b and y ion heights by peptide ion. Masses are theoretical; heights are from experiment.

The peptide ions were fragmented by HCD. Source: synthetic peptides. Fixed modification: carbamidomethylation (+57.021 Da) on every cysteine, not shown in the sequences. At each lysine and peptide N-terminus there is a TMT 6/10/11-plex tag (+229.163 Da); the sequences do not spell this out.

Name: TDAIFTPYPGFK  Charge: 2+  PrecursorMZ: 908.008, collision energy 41
  331.22;12 [b1]
  376.28;30 [y1]
  446.24;100 [b2]
  517.28;76 [b3]
  523.34;8 [y2]
  580.37;8 [y3]
  630.37;45 [b4]
  677.42;73 [y4]
  777.43;21 [b5]
  840.48;6 [y5]
  878.48;7 [b6]
  937.53;9 [y6]
  975.53;1 [b7]
  1038.58;2 [y7]

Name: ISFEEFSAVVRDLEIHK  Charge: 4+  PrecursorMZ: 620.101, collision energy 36
  257.17;84 [y2^2+]
  313.71;29 [y3^2+]
  343.25;11 [b1]
  376.28;68 [y1]
  378.23;1 [y4^2+]
  430.29;16 [b2]
  434.78;10 [y5^2+]
  446.61;1 [y9^3+]
  470.29;3 [y10^3+]
  499.30;7 [y11^3+]
  513.33;53 [y2]
  548.32;9 [y12^3+]
  570.34;4 [y7^2+]
  577.35;32 [b3]
  591.33;2 [y13^3+]
  619.87;20 [y8^2+]
  626.42;11 [y3]
  669.41;27 [y9^2+]
  701.38;2 [b16^3+]
  704.93;46 [y10^2+]
  706.40;54 [b4]
  712.38;5 [y16^3+]
  748.44;84 [y11^2+]
  755.46;4 [y4]
  805.42;28 [b12^2+]
  821.98;31 [y12^2+]
  835.44;81 [b5]
  861.97;11 [b13^2+]
  868.55;3 [y5]
  886.50;14 [y13^2+]
  926.49;100 [b14^2+]
  951.02;5 [y14^2+]
  982.51;10 [b6]
  983.03;24 [b15^2+]
  1024.55;2 [y15^2+]
  1051.56;5 [b16^2+]
  1068.07;5 [y16^2+]
  1069.54;5 [b7]
  1140.58;4 [b8]
  1239.65;2 [b9]

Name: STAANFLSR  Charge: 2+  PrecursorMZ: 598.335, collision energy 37
  175.12;64 [y1]
  262.15;11 [y2]
  317.20;21 [b1]
  375.24;5 [y3]
  418.25;15 [b2]
  489.29;34 [b3]
  522.30;7 [y4]
  560.32;40 [b4]
  636.35;6 [y5]
  674.37;100 [b5]
  707.38;8 [y6]
  778.42;11 [y7]
  821.44;39 [b6]
  879.47;12 [y8]
  934.52;8 [b7]